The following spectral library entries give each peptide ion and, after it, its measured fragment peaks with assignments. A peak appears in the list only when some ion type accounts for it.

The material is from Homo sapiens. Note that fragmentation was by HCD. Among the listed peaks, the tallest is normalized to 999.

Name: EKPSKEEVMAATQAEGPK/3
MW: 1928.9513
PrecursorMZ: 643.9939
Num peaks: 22
127.088 42 internal GP-CO
129.103 999 y1-H2O
147.113 35 y1
155.082 44 internal GP
185.092 48 internal PS
203.084 38 internal MA
226.155 49 y2-H2O
240.135 503 b2-H2O
244.167 69 y2
301.188 434 y3
313.187 82 internal KPS
424.224 46 b4-H2O
501.265 53 y5
612.299 66 y6-NH3
629.326 166 y6
670.344 200 internal PSKEEV
730.378 441 y7
801.409 561 y8
836.924 81 y16(2+)
854.427 66 y9-H2O
872.450 618 y9
1003.484 309 y10
Match confidence: high